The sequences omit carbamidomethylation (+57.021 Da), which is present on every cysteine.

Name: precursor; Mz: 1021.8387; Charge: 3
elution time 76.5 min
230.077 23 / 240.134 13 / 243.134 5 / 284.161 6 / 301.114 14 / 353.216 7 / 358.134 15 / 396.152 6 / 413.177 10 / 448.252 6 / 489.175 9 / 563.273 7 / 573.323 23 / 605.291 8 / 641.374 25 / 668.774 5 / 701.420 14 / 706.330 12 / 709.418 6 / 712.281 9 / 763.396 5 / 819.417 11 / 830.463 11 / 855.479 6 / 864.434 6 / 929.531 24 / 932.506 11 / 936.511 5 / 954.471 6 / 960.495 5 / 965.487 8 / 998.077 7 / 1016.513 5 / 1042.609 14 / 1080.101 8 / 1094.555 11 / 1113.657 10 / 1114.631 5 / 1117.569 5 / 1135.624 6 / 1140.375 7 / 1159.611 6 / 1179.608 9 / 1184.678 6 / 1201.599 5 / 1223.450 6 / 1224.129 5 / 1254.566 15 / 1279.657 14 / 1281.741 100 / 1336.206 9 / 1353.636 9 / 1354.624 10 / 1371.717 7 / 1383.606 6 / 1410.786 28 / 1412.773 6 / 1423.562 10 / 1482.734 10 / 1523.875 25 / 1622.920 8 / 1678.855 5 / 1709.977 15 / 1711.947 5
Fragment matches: 230.08 = b2 | 240.13 = int PAA | 243.13 = int LE | 301.11 = b3 | 353.22 = int PAAI | 358.13 = b4 | 489.18 = b5 | 573.32 = y5 | 641.37 = y12²⁺ | 701.42 = y6 | 830.46 = y7 | 855.48 = y16²⁺ | 929.53 = y8 | 998.08 = y19²⁺ | 1042.61 = y9 | 1113.66 = y10 | 1159.61 = y21²⁺ | 1184.68 = y11 | 1223.45 = b11-H2O | 1224.13 = y22²⁺ | 1279.66 = y23-NH3²⁺ | 1281.74 = y12 | 1410.79 = y13 | 1423.56 = b13-H2O | 1523.88 = y14 | 1622.92 = y15 | 1709.98 = y16
Match: NDAGMQECYATLSVLEPAAIVEKPESIK (firm, 99%)
PTMs: only the fixed ones
Calculated monoisotopic mass: 3062.4940 Da
Error: +0.1 ppm
Cleavages seen: 19 of 27
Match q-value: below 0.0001
Observed mass: 3062.494 Da
Residues the ladder does not order: N1-D2, C8-Y9, A10-L12, P24-K28

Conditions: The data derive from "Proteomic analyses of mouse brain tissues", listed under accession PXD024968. The sample was sourced from Mus musculus. Protease: trypsin. Peptides were fragmented with HCD and the spectra were recorded on Q Exactive HF.